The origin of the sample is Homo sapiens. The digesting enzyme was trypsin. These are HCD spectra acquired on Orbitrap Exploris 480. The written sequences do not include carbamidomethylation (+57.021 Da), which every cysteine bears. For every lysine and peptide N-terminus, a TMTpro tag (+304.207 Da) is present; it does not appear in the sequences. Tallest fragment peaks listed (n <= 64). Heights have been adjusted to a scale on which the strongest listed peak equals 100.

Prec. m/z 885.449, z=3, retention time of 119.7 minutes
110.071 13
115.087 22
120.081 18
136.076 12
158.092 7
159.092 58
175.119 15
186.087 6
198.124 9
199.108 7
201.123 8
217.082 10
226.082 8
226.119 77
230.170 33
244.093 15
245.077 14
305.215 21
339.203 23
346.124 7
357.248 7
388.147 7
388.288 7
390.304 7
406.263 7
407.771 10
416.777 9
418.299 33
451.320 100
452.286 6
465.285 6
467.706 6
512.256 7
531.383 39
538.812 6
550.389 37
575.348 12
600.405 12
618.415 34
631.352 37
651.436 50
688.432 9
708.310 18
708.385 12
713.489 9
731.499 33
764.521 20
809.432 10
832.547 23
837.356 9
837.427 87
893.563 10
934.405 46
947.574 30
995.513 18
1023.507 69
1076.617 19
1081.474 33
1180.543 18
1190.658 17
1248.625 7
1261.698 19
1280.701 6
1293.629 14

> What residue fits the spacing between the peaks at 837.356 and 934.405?
Difference 97.049, in line with proline (P) (residue mass 97.053).

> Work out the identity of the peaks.
120.081 F immonium
158.092 y1-NH3
159.092 W immonium
175.119 y1
226.082 internal-GGE-H2O
244.093 internal-GGE
305.215 intact tag
339.203 internal-PQI
406.263 b1
452.286 internal-PQIL
467.706 y8++
708.310 y6
708.385 b5
809.432 a6
837.356 y7
837.427 b6
934.405 y8
995.513 a7
1023.507 b7
1081.474 y9
1180.543 y10
1248.625 b9
1293.629 y11

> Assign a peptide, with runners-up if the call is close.
TTSGGEWPQILVFPEGTCTNR
How sure: 99%
Likely interfering peptide: LISLTDENALSGNEELTVK [z=3] - y1 451.320, b2 531.383, y2 550.389, b3 618.415, y3 651.436, b4 731.499, y4 764.521, b5 832.547, y5 893.563, b6 947.574, b7 1076.617, b8 1190.658, b9 1261.698, y9 1280.701